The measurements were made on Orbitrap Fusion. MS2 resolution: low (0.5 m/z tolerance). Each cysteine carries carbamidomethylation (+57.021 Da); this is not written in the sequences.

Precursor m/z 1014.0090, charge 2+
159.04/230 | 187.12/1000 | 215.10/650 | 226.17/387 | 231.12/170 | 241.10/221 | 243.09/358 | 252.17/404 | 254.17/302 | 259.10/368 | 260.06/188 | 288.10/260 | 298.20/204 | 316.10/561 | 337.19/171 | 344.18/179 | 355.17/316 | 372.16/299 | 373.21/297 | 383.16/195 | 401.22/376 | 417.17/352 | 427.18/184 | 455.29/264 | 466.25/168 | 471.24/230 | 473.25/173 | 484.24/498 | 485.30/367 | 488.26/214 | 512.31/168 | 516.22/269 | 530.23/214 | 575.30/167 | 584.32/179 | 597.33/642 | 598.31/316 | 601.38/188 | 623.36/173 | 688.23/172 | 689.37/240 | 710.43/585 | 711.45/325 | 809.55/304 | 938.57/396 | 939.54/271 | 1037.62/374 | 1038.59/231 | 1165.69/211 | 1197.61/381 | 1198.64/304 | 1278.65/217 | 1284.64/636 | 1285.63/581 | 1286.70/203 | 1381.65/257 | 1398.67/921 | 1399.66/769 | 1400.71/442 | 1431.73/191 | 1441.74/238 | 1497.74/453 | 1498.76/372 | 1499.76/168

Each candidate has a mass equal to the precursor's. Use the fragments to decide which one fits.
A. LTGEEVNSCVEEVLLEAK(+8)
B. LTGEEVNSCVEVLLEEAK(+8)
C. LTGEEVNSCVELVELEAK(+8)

Option B: LTGEEVNSCVEVLLEEAK(+8). The counts of b and y ions that match are 12 for A, 15 for B and 13 for C.

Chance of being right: 0.99
Assigned peaks:
m/z 187.12: a2
m/z 215.10: b2
m/z 226.17: y2
m/z 254.17: b3-H2O
m/z 337.19: y3-H2O
m/z 355.17: y3
m/z 383.16: b4-H2O
m/z 401.22: b4
m/z 466.25: y4-H2O
m/z 484.24: y4
m/z 512.31: b5-H2O
m/z 530.23: b5
m/z 597.33: y5
m/z 598.31: y5 iso1
m/z 601.38: a6
m/z 710.43: y6
m/z 711.45: y6 iso1
m/z 809.55: y7
m/z 938.57: y8
m/z 939.54: y8 iso1
m/z 1037.62: y9
m/z 1038.59: y9 iso1
m/z 1197.61: y10
m/z 1198.64: y10 iso1
m/z 1284.64: y11
m/z 1285.63: y11 iso1
m/z 1381.65: y12-NH3
m/z 1398.67: y12
m/z 1399.66: y12 iso1
m/z 1497.74: y13
m/z 1498.76: y13 iso1